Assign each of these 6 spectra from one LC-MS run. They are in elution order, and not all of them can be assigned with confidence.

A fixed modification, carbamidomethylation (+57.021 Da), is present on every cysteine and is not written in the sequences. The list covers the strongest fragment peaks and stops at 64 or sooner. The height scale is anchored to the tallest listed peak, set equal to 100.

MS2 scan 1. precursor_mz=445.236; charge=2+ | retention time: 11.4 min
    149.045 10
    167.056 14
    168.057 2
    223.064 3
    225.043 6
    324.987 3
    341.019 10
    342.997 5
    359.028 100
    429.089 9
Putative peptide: KHENHPK
ID confidence: 60%
Annotated peaks: no ion series assigned

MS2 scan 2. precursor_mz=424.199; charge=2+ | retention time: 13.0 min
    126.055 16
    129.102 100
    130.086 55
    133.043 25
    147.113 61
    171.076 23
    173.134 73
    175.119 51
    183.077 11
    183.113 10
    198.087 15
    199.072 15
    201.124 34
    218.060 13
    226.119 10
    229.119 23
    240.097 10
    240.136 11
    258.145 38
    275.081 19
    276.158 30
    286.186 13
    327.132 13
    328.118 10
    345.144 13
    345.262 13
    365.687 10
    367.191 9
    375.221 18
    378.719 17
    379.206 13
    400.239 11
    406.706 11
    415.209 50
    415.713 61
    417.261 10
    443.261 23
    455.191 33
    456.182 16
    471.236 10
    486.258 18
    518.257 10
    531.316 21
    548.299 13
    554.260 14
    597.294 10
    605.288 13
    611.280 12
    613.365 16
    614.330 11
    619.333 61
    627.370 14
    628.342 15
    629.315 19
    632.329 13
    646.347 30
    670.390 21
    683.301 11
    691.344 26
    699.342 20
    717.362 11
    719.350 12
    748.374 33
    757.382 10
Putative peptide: QAWEADK
ID confidence: 75%
Annotated peaks:
129.102	y_1-18
147.113	y_1
130.086	y_1-17
719.350	y_6
183.077	b_2-17

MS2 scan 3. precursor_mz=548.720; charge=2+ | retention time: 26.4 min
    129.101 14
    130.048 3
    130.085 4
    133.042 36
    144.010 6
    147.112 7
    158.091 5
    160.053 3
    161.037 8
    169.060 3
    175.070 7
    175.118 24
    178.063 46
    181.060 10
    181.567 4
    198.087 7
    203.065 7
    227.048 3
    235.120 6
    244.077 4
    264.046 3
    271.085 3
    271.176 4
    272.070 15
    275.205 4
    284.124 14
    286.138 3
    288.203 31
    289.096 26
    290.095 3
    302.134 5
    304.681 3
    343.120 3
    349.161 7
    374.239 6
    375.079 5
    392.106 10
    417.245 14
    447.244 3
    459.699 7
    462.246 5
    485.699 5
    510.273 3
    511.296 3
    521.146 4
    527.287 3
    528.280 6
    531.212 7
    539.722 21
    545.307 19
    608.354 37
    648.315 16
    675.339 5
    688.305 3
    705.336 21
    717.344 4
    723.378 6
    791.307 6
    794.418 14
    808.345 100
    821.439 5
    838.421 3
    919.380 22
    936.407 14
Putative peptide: CNDMMNVGR
ID confidence: 90%
Mods: only the fixed ones
Annotated peaks:
133.042	a_1
175.118	y_1
919.380	y_8-17
539.722	parent-18^2
936.407	y_8
459.699	y_8-18^2
158.091	y_1-17
521.146	b_4
Likely co-fragmented peptide: DSVADPHNLK/2 at m/z 548.28, with y_1 147.112, b_2 203.065, b_3 302.134, y_3 374.239, y_4 511.296, y_5 608.354, y_6 723.378, y_7 794.418

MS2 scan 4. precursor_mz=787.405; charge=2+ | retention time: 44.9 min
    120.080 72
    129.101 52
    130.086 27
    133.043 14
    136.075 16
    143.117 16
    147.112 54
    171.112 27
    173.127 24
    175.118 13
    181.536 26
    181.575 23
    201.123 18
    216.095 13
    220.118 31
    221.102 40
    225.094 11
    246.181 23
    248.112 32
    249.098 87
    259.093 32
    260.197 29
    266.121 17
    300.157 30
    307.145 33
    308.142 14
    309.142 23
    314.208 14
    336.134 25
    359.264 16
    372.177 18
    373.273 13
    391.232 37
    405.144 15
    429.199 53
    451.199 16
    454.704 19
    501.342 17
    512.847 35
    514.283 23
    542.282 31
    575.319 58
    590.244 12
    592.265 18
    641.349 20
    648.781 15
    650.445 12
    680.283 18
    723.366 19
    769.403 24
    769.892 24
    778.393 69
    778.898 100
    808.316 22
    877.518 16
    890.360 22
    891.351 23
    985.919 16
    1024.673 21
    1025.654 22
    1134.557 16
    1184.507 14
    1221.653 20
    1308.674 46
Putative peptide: QHSSQEQTFQLLK
ID confidence: 99%
Mods: none
Annotated peaks:
778.898	parent-17^2
249.098	b_2-17
120.080	imm(F)
778.393	parent-18^2
147.112	y_1
129.101	y_1-18
1308.674	y_11
248.112	b_2-18
260.197	y_2
130.086	y_1-17
336.134	b_3-17
808.316	b_7-17
1221.653	y_10
454.704	b_8-18^2
723.366	y_12^2
592.265	b_10-18^2
266.121	b_2
501.342	y_4
877.518	y_7
1184.507	b_10-17

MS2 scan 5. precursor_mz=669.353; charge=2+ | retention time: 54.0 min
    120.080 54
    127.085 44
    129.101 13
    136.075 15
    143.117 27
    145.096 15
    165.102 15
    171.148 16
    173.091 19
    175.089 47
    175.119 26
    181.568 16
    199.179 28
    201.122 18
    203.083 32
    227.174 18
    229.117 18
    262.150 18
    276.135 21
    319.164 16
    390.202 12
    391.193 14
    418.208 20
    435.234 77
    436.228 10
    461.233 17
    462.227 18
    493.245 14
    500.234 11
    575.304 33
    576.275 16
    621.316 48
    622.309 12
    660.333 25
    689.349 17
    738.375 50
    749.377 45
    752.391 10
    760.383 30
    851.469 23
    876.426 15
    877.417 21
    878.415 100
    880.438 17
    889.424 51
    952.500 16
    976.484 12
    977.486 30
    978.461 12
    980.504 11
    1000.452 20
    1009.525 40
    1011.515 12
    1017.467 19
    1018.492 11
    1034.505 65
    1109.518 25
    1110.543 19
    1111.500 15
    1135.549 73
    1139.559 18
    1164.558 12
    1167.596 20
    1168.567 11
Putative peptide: GLGTGTLYIAESR
ID confidence: 90%
Mods: none
Annotated peaks:
738.375	y_6
1009.525	y_9
575.304	y_5
143.117	a_2
175.119	y_1
851.469	y_7
1167.596	y_11
462.227	y_4
262.150	y_2
952.500	y_8
136.075	imm(Y)
391.193	y_3
Likely co-fragmented peptide: AMTGVEQWPYR/2 at m/z 669.32, with b_2 203.083, y_3 435.234, y_4 621.316, y_6 878.415, y_7 977.486, b_9 1000.452, y_8 1034.505, y_9 1135.549

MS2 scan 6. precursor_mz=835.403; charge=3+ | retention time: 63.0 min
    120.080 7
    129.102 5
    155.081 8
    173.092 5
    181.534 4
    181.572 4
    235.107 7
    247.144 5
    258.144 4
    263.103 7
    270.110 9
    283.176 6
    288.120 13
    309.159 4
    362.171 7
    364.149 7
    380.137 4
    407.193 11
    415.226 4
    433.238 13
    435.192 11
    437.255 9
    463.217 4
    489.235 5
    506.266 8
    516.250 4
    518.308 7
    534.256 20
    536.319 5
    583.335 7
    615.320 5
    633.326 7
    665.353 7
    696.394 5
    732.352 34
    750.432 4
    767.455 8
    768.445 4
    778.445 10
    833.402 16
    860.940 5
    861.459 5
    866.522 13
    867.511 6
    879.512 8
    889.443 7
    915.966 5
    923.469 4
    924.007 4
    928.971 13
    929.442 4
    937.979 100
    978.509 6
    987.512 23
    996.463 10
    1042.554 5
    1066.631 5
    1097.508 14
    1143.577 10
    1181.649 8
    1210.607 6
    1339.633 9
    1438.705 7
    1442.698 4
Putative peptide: QQNCQGGFSSTQDTVVALHALSR
ID confidence: 90%
Mods: only the fixed ones
Annotated peaks:
987.512	y_19^2
866.522	y_8
767.455	y_7
1181.649	y_11
120.080	imm(F)
583.335	y_5
978.509	y_19-18^2
1066.631	y_10
750.432	y_7-17
923.469	y_18^2

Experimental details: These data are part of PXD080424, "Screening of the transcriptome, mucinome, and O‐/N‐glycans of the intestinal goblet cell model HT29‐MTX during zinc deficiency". The sample derives from Homo sapiens. Digestion protease: trypsin. Data were collected with HCD fragmentation on Orbitrap Eclipse.